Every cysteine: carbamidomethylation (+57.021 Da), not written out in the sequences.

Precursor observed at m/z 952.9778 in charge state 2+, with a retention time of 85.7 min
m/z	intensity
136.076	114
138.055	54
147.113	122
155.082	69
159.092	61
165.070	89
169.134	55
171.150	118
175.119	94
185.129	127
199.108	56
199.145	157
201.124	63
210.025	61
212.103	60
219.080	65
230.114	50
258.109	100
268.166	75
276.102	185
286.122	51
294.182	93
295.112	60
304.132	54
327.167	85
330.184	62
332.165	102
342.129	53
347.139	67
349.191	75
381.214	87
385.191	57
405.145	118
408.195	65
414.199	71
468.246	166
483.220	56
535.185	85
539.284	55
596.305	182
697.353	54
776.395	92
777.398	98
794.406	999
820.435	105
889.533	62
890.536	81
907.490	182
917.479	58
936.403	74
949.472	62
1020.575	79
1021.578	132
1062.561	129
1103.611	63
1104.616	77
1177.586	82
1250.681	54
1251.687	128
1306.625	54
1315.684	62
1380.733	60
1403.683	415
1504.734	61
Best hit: VVMATPEDLEANAEFIR - high
Molecular formula: C83H133N21O28S; Error: +3.2 ppm; Matched intensity: 22%; Bonds covered: 10 of 16; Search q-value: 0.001; Measured neutral mass: 1903.941 Da; Cleavage: one end was not made by the enzyme; Stretches of unproven order: A11-I16
Fragment assignments: 1403.68 -> y12, 199.15 -> b2, 1062.56 -> y9, 171.15 -> a2, 820.44 -> y7, 175.12 -> y1, 1177.59 -> y10, 949.47 -> y8, 330.18 -> b3, 1504.73 -> y13, 304.13 -> int(MAT), 1306.63 -> y11, 342.13 -> int(PED), 286.12 -> int(MAT-H2O)

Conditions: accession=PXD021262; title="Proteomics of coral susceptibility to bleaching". Sample conditions: organism: Montipora capitata; material: coral tissue and skeletal matrix. Cleaved with trypsin. Peptides were fragmented with HCD and the spectra were recorded on Q Exactive.